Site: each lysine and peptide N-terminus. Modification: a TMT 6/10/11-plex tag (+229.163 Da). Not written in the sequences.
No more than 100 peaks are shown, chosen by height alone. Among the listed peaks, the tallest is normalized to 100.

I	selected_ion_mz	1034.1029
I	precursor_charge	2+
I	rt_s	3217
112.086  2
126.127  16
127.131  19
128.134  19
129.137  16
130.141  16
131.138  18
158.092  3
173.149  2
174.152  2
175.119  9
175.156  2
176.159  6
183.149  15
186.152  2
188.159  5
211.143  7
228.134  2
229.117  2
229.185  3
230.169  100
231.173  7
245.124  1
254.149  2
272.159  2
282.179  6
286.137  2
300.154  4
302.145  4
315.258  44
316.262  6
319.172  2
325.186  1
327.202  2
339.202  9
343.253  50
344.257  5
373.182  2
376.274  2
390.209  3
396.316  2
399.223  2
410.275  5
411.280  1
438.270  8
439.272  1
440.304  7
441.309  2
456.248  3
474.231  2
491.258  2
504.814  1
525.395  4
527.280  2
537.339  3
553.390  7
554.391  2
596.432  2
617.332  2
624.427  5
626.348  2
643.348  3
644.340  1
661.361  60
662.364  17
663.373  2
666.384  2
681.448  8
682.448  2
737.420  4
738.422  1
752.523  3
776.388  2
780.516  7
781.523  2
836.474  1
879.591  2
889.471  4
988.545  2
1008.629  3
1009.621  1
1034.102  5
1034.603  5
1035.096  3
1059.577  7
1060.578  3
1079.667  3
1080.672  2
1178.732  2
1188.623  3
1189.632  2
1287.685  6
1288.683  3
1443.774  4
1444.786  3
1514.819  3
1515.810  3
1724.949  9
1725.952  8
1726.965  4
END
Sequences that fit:
  LPIAGVVEAVIDGITAGSR [strong]
Modifications: only the fixed ones
Calculated monoisotopic mass: 2066.1938 Da
Mass error: -1.3 ppm
Explained intensity: 92%
Bonds covered: 16 of 18
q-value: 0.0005
Interpreted peaks:
ion	m/z
y1	175.119
y3	319.172
y4	390.209
y5	491.258
y7	661.361
y8	776.388
y9	889.471
y10	988.545
y11	1059.577
y12	1188.623
y13	1287.685
y13(2+)	644.340
y15	1443.774
y16	1514.819
y18	1724.949
b1	343.253
b2	440.304
b3	553.390
b4	624.427
b5	681.448
b6	780.516
b7	879.591
b8	1008.629
b9	1079.667
b10	1178.732
y1-17	158.092
y2-17	245.124
y3-17	302.145
y4-17	373.182
y5-17	474.231
y7-18	643.348
a1	315.258
a3	525.395
a4	596.432
a6	752.523
parent(2+)	1034.102
int. PI-28	183.149
int. PI	211.143
int. AGV	228.134
int. VE	229.117
int. GIT-18	254.149
int. GIT	272.159
int. PIA	282.179
int. IDG	286.137
int. VEA	300.154
int. AGVV	327.202
int. PIAG	339.202
int. VVEA	399.223
int. PIAGV	438.270
int. PIAGVV	537.339
immonium R-17	112.086
whole tag	230.169
tag reporter	126.127
tag reporter	127.131
tag reporter	128.134
tag reporter	129.137
tag reporter	130.141
tag reporter	131.138
whole tag isotope	231.173
a1 isotope	316.262
b1 isotope	344.257
int. PIAGV isotope	439.272
b2 isotope	441.309
b3 isotope	554.391
y7 isotope	662.364
y7 2nd isotope	663.373
b5 isotope	682.448
b6 isotope	781.523
parent(2+) isotope	1034.603
parent(2+) 2nd isotope	1035.096
y11 isotope	1060.578
b9 isotope	1080.672
y12 isotope	1189.632
y13 isotope	1288.683
y15 isotope	1444.786
y16 isotope	1515.810
y18 isotope	1725.952
y18 2nd isotope	1726.965

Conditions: The protease here was trypsin. Spectra were acquired by HCD fragmentation.